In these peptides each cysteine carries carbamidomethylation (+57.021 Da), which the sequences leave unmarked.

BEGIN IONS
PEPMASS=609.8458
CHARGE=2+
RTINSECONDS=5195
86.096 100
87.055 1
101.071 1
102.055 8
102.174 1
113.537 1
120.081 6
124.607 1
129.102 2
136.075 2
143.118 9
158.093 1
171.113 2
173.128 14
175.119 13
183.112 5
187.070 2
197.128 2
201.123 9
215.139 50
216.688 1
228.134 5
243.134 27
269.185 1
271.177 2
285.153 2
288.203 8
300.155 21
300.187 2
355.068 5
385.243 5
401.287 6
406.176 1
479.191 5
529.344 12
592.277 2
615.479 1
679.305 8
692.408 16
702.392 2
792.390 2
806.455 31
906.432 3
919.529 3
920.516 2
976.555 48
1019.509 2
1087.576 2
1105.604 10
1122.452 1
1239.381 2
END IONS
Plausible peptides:
* LEGLNYQILR: almost certain
PTMs: none
Molecular formula: C55H91N15O16
Mass error: +0.2 ppm
Share of listed intensity explained: 81%
Bond coverage: 9 of 9
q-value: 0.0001
From protein: DNA gyrase subunit B (gyrB, P55992)
Residues: 623-632
Residues the ladder does not order: none
Identified fragments:
| m/z | ion |
|---|---|
| 86.096 | imm(L/I) |
| 87.055 | imm(N) |
| 101.071 | imm(Q) |
| 102.055 | imm(E) |
| 136.075 | imm(Y) |
| 143.118 | int(GL-CO) |
| 158.093 | y1-NH3 |
| 171.113 | int(GL) |
| 175.119 | y1 |
| 187.070 | int(EG) |
| 215.139 | a2 |
| 228.134 | int(LN) |
| 243.134 | b2 |
| 271.177 | y2-NH3 |
| 285.153 | int(GLN) |
| 288.203 | y2 |
| 300.155 | b3 |
| 401.287 | y3 |
| 529.344 | y4 |
| 692.408 | y5 |
| 806.455 | y6 |
| 919.529 | y7 |
| 976.555 | y8 |
| 1105.604 | y9 |
Probably mixed in: SLLNISIGCDK (2+), giving b2 201.123, y4 479.191, y5 592.277, y6 679.305, y7 792.390, y8 906.432

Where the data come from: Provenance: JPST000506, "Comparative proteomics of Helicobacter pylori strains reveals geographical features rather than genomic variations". Recorded for this sample: organism: Helicobacter pylori. The enzyme used for digestion was trypsin.